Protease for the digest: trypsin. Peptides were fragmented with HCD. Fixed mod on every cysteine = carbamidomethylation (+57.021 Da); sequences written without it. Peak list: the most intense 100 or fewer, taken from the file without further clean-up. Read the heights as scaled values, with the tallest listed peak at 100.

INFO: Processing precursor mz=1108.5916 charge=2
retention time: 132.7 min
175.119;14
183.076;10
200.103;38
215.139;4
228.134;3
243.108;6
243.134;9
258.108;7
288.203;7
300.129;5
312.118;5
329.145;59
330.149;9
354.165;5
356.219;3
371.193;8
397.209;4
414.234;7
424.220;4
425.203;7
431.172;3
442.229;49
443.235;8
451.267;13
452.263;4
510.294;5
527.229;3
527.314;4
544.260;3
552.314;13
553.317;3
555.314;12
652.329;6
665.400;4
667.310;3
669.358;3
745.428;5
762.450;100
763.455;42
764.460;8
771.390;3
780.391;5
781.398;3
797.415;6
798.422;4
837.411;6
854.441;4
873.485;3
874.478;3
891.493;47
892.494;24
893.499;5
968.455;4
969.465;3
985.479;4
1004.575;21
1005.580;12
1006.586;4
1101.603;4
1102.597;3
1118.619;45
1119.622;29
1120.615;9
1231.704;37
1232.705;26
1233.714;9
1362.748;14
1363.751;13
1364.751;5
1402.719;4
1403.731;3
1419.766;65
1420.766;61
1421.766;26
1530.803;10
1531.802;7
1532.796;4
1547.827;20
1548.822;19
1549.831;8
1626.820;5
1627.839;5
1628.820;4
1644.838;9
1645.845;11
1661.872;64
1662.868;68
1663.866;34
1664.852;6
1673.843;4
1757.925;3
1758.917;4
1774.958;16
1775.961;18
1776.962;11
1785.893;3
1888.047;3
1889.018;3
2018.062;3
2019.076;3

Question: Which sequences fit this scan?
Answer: AQELINQGMLNIEPLTYIR (very strong)

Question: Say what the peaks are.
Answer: y1 = 175.119; b2-NH3 = 183.076; b2 = 200.103; internal LT = 215.139; internal IN = 228.134; internal NQ = 243.108; internal EL = 243.134; internal QE = 258.108; y2 = 288.203; internal NQG = 300.129; b3-NH3 = 312.118; b3 = 329.145; b3 M+1 = 330.149; internal ELI = 356.219; internal QEL = 371.193; a4 = 414.234; b4-H2O = 424.220; b4-NH3 = 425.203; internal NQGM = 431.172; b4 = 442.229; b4 M+1 = 443.235; y3 = 451.267; y4 = 552.314; y4 M+1 = 553.317; b5 = 555.314; b6-NH3 = 652.329; y5 = 665.400; b6 = 669.358; y6-NH3 = 745.428; y6 = 762.450; y6 M+1 = 763.455; y6 M+2 = 764.460; b7-NH3 = 780.391; b7-NH3 M+1 = 781.398; b7 = 797.415; b7 M+1 = 798.422; b8-NH3 = 837.411; b8 = 854.441; y7-H2O = 873.485; y7 = 891.493; y7 M+1 = 892.494; y7 M+2 = 893.499; b9-NH3 = 968.455; b9-NH3 M+1 = 969.465; b9 = 985.479; y8 = 1004.575; y8 M+1 = 1005.580; y8 M+2 = 1006.586; y9-NH3 = 1101.603; y9 = 1118.619; y9 M+1 = 1119.622; y9 M+2 = 1120.615; y10 = 1231.704; y10 M+1 = 1232.705; y10 M+2 = 1233.714; y11 = 1362.748; y11 M+1 = 1363.751; y11 M+2 = 1364.751; y12 = 1419.766; y12 M+1 = 1420.766; y12 M+2 = 1421.766; y13-NH3 = 1530.803; y13-NH3 M+1 = 1531.802; y13-NH3 M+2 = 1532.796; y13 = 1547.827; y13 M+1 = 1548.822; y13 M+2 = 1549.831; y14-NH3 = 1644.838; y14-NH3 M+1 = 1645.845; y14 = 1661.872; y14 M+1 = 1662.868; y14 M+2 = 1663.866; y15-NH3 = 1757.925; y15-NH3 M+1 = 1758.917; y15 = 1774.958; y15 M+1 = 1775.961; y15 M+2 = 1776.962; y16 = 1888.047

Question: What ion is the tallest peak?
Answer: m/z 762.450 is assigned as y6, that is, the last 6 residues (PLTYIR), charge 1+.

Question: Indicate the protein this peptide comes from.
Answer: Phosphate starvation-inducible protein PhoH (B9G79_14665, A0A1Z3NB83, Bdellovibrio bacteriovorus), residues 339 to 357; it is shared, with other genes numbering 2.

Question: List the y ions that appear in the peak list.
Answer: y1, y2, y3, y4, y5, y6, y7, y8, y9, y10, y11, y12, y13, y14, y15 and y16.